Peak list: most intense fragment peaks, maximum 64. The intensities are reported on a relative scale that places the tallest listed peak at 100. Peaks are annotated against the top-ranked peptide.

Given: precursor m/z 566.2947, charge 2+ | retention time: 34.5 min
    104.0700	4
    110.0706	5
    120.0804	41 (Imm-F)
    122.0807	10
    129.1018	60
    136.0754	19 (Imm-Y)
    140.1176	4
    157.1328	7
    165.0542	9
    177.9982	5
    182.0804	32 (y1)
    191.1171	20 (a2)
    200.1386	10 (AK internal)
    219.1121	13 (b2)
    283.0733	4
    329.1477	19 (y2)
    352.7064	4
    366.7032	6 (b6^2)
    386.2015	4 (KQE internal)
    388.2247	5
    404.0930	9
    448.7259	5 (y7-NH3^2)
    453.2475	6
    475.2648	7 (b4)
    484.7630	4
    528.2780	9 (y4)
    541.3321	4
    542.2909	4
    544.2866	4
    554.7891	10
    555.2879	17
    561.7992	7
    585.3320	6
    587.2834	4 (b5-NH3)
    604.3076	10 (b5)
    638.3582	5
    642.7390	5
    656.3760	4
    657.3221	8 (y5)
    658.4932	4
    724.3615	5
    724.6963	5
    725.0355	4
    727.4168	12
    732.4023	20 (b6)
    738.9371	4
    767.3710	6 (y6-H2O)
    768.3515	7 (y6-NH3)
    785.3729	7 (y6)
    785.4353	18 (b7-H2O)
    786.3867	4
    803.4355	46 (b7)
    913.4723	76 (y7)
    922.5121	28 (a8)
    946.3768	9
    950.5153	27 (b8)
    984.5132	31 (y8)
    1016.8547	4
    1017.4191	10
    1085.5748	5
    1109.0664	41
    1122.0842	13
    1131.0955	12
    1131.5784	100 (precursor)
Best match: FAKQEKAFY - 99%
Modifications: none | Elemental formula: C55H78N12O14 | Precursor mass error: -1.1 ppm | Explained intensity: 63% | Precursor neutral mass: 1130.575 Da | Residues whose order the peaks leave open: none

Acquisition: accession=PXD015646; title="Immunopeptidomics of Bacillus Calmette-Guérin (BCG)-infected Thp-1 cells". Conditions of this sample: organism: Homo sapiens infected with Mycobacterium bovis BCG; strain: THP-1; material: macrophage-like cells (PMA-differentiated); treatment: infection with BCG-GFP; extract: HLA class I-bound peptides (W6/32 immunoprecipitation); fraction: pooled odd HPLC fractions. Digestion: none; peptides measured without protease treatment. Run on Orbitrap Fusion Lumos.